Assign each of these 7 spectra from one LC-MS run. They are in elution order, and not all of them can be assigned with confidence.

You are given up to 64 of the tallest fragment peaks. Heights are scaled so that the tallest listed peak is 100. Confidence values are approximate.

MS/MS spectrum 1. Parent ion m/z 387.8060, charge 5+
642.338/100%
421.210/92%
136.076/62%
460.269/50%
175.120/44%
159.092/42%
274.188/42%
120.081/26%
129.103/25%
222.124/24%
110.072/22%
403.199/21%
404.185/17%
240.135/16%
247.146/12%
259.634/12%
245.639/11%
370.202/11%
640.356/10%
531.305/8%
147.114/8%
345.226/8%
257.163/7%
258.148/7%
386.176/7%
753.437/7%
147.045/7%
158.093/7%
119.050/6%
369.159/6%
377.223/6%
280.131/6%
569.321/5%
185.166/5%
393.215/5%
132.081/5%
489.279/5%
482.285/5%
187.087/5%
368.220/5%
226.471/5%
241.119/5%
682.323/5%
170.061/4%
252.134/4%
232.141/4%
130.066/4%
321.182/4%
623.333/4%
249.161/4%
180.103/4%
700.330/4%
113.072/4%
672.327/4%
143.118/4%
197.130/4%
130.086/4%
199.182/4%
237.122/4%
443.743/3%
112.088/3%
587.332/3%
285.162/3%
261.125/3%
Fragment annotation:
| m/z | ion |
|---|---|
| 136.076 | Imm-Y |
| 175.120 | y1 |
| 110.072 | Imm-H |
| 640.356 | y6 |
| 345.226 | y3 |
| 753.437 | y7 |
| 158.093 | y1-NH3 |
| 377.223 | y7 2+ |
| 569.321 | y5 |
| 482.285 | y4 |
| 368.220 | y10 3+ |
| 232.141 | y2 |
| 623.333 | y6-NH3 |
| 249.161 | a2 |
| 112.088 | Imm-R-NH3 |
| 285.162 | y5 2+ |
Suggested sequence: YLM(ox)QHGSHVILASHLGR - 85%; or YLMQH(ox)GSHVILASHLGR - 5%; or YLMQHGSH(ox)VILASHLGR - 5%
Chemical formula: C85H135N27O23S
Precursor error: -0.4 ppm
Explained intensity: 23%
Bonds covered: 8 of 16
Measured neutral mass: 1933.994 Da
Stretches of unproven order: Y1-S7, H8-I10

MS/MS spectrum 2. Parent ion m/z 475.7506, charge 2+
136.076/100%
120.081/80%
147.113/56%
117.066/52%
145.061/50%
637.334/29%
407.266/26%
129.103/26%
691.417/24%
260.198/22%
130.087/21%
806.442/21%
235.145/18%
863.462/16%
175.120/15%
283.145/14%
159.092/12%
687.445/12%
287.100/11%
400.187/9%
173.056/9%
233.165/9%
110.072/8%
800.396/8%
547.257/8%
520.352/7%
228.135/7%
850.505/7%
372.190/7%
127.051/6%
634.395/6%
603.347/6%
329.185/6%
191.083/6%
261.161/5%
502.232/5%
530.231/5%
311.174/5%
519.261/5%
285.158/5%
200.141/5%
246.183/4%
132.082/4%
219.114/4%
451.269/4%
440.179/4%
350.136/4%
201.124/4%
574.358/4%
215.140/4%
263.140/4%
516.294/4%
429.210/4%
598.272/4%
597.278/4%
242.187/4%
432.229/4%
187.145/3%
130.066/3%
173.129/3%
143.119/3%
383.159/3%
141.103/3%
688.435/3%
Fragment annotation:
| m/z | ion |
|---|---|
| 120.081 | Imm-F |
| 147.113 | y1 |
| 117.066 | a2 |
| 145.061 | b2 |
| 407.266 | y3 |
| 129.103 | y1-H2O |
| 691.417 | y6 |
| 260.198 | y2 |
| 130.087 | y1-NH3 |
| 806.442 | y7 |
| 863.462 | y8 |
| 287.100 | internal N(deam)GN |
| 400.187 | internal N(deam)GNI |
| 173.056 | internal GN(deam) |
| 233.165 | internal IF-CO |
| 520.352 | y4 |
| 228.135 | internal NI |
| 127.051 | b2-H2O |
| 634.395 | y5 |
| 261.161 | internal IF |
| 285.158 | internal GNI |
| 200.141 | internal NI-CO |
| 242.187 | y2-H2O |
| 432.229 | internal GNIF |
Suggested sequence: SGN(deam)GNIFIK - 99%
Chemical formula: C42H67N11O14
Precursor error: -0.3 ppm
Explained intensity: 58%
Bonds covered: 8 of 8
Measured neutral mass: 949.487 Da
Stretches of unproven order: none

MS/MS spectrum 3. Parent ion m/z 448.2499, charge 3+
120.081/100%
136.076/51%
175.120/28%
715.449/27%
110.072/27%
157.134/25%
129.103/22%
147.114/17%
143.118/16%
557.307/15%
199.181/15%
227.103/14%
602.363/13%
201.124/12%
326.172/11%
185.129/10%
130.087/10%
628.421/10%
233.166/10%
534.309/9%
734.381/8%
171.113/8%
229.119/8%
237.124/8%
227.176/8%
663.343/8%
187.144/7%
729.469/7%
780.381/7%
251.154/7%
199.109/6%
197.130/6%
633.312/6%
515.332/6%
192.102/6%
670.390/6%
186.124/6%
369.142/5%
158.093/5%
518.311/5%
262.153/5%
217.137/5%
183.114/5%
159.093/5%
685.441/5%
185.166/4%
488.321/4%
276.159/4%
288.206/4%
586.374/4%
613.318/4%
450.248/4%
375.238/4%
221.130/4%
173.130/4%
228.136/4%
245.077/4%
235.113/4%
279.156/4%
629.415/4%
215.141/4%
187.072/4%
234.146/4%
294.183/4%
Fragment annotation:
| m/z | ion |
|---|---|
| 136.076 | Imm-Y |
| 175.120 | y1 |
| 143.118 | a2 |
| 326.172 | internal PEV |
| 534.309 | y4 |
| 734.381 | y6 |
| 171.113 | b2 |
| 663.343 | y5 |
| 186.124 | y3 2+ |
| 158.093 | y1-NH3 |
| 288.206 | y2 |
Suggested sequence: VAPEVIAEYT(-h2o)IR - 70%
Measured neutral mass: 1341.728 Da

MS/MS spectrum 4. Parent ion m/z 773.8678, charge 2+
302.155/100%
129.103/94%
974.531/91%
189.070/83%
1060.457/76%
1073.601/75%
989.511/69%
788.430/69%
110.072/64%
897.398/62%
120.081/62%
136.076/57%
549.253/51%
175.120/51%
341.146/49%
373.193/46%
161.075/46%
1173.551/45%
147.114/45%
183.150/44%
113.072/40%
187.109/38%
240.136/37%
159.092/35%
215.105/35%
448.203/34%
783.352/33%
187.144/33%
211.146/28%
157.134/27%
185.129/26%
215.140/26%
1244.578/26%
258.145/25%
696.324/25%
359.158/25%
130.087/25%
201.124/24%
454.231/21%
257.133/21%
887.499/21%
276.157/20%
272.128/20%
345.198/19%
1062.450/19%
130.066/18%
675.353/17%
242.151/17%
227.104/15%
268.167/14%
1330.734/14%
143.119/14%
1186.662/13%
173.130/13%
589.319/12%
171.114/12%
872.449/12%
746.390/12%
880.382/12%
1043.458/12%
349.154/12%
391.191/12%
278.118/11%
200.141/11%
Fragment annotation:
| m/z | ion |
|---|---|
| 302.155 | b3 |
| 129.103 | y1-H2O |
| 189.070 | b2 |
| 1060.457 | y9 |
| 897.398 | y8 |
| 120.081 | Imm-F |
| 136.076 | Imm-Y |
| 549.253 | y5 |
| 373.193 | b4 |
| 161.075 | a2 |
| 1173.551 | y10 |
| 147.114 | y1 |
| 448.203 | y4 |
| 783.352 | y7 |
| 1244.578 | y11 |
| 258.145 | y2-H2O |
| 696.324 | y6 |
| 130.087 | y1-NH3 |
| 276.157 | y2 |
| 345.198 | a4 |
| 880.382 | y8-NH3 |
| 349.154 | internal NSF |
Suggested sequence: GMLALYNSFTGDEK selected as M+1 - 99%
Chemical formula: C68H104N16O23S
Explained intensity: 45%
Bonds covered: 11 of 13
Measured neutral mass: 1545.721 Da (M+1 peak)
Stretches of unproven order: G1-M2, G11-D12

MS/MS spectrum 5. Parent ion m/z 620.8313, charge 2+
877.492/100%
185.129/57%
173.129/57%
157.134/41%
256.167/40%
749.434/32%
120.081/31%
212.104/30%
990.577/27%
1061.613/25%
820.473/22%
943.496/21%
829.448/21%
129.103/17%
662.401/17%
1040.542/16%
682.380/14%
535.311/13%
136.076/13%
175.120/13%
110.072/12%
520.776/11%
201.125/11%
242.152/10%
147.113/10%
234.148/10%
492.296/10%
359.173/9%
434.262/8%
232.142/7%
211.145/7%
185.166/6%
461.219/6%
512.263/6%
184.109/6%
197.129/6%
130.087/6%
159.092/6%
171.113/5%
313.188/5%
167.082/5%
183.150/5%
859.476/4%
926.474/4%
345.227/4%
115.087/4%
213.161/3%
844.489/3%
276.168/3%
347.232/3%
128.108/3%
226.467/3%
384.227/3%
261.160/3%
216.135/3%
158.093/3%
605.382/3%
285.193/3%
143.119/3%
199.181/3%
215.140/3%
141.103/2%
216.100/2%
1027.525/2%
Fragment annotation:
| m/z | ion |
|---|---|
| 173.129 | a2 |
| 120.081 | Imm-F |
| 943.496 | y8 |
| 829.448 | y7 |
| 129.103 | y1-H2O |
| 1040.542 | y9 |
| 682.380 | y6 |
| 535.311 | y5 |
| 520.776 | y9 2+ |
| 201.125 | b2 |
| 147.113 | y1 |
| 234.148 | y2 |
| 359.173 | internal PNF |
| 434.262 | y4 |
| 512.263 | y9-NH3 2+ |
| 130.087 | y1-NH3 |
| 926.474 | y8-NH3 |
| 347.232 | y3 |
| 216.135 | y2-H2O |
Suggested sequence: SIPNFFTSLSK - 99%
Chemical formula: C58H89N13O17
Precursor error: -1.5 ppm
Explained intensity: 32%
Bonds covered: 9 of 10
Measured neutral mass: 1239.648 Da
Stretches of unproven order: S1-I2

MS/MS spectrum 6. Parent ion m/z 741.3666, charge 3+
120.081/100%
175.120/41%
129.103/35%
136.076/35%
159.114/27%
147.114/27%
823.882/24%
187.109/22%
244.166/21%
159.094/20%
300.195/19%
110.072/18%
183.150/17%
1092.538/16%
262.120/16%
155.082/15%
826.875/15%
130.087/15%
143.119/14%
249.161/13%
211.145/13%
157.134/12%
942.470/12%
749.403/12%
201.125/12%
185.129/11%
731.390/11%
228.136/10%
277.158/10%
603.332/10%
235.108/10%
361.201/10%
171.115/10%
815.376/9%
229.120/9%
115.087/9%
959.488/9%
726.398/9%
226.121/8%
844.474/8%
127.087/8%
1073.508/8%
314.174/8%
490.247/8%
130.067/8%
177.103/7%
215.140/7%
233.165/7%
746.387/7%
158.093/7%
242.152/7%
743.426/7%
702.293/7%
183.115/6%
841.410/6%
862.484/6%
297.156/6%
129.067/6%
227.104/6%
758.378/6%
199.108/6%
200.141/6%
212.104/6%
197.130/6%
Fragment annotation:
| m/z | ion |
|---|---|
| 129.103 | y1-H2O |
| 136.076 | Imm-Y |
| 159.114 | a2 |
| 147.114 | y1 |
| 823.882 | y15 2+ |
| 187.109 | b2 |
| 244.166 | y2 |
| 300.195 | b3 |
| 130.087 | y1-NH3 |
| 815.376 | y15-NH3 2+ |
Suggested sequence: SVLYIPGMAPLNNEDVINPK with a calcium ion in place of two protons (+37.947 Da) (unlocalised) - 40%
Measured neutral mass: 2221.078 Da

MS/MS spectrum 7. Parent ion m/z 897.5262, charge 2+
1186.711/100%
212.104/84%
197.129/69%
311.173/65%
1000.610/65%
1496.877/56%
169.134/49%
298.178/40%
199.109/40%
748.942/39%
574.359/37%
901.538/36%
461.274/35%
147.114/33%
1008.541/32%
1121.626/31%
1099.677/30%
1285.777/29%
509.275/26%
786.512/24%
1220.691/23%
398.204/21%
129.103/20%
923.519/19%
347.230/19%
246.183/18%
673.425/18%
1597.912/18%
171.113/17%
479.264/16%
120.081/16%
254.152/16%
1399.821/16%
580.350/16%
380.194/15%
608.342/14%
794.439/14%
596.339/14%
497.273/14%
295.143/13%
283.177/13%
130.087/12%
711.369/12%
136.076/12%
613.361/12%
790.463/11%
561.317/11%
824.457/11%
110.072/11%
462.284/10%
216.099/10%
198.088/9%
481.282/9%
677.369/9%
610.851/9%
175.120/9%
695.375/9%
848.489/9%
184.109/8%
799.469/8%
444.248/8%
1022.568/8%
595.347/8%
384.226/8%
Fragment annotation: none made
Suggested sequence: unidentified
Measured neutral mass: 1793.038 Da

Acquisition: Proteins were digested with trypsin. The spectra were recorded with HCD fragmentation.